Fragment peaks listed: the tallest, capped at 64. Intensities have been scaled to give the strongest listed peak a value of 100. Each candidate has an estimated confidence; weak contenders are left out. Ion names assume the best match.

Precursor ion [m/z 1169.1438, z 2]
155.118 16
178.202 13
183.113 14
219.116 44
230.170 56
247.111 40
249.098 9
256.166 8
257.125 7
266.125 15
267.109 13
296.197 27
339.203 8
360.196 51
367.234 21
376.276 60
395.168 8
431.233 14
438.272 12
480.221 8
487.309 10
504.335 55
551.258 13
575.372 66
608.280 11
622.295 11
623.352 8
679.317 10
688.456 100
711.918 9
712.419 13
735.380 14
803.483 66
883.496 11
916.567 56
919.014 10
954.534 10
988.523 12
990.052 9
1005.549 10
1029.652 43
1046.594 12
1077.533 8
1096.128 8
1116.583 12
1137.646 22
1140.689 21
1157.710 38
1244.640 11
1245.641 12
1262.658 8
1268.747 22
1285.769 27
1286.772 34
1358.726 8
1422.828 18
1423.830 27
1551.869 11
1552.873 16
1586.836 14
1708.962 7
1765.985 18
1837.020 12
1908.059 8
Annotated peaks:
b(2)-CH4SO 183.113
a(2) 219.116
whole tag 230.170
b(2) 247.111
int. EH-H2O 249.098
int. LAA 256.166
int. QQ 257.125
int. HQ 266.125
int. EH 267.109
b(3)-CH4SO 296.197
b(3) 360.196
b(4)-CH4SO 367.234
y(1) 376.276
int. EHQ 395.168
b(4) 431.233
b(5)-CH4SO 438.272
y(2)-NH3 487.309
y(2) 504.335
y(3) 575.372
b(8)-CH4SO 623.352
y(4) 688.456
y(10)^2+ 711.918
y(10)^2+ isotope 712.419
y(5) 803.483
y(6) 916.567
b(11)-CH4SO 988.523
y(7) 1029.652
b(12)-CH4SO 1116.583
y(8)-NH3 1140.689
y(8) 1157.710
b(13)-CH4SO 1244.640
b(13)-CH4SO isotope 1245.641
y(9)-NH3 1268.747
y(9) 1285.769
y(9) isotope 1286.772
y(10) 1422.828
y(10) isotope 1423.830
y(11) 1551.869
y(11) isotope 1552.873
Suggested sequence: M[+15.9949]VLAAAGGVEHQQLLDLAQK[+229.1629]
Probability correct: 99%
Modified residues: oxidation on M1 and a TMT 6/10/11-plex tag on K20 | Chemical formula: C99[13C]4H174N27[15N]O31S | Calculated monoisotopic mass: 2336.2725 Da | Explained intensity: 80% | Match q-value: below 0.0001 | Taxon: Mus musculus | Neutral mass: 2336.273 Da | Residues whose order the peaks leave open: M1-V2, A5-V9

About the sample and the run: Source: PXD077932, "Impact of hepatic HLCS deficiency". organism=Mus musculus. Recorded for this sample: run type: fraction series; material: liver; genotype: Hlcs floxed; time: 24 h fasted; tmt mix: eGFP-injected control and iCre-injected Hlcs liver knockout; fraction: 13. The digest was prepared with trypsin. Spectra were acquired by HCD fragmentation; the instrument was Orbitrap Fusion Lumos.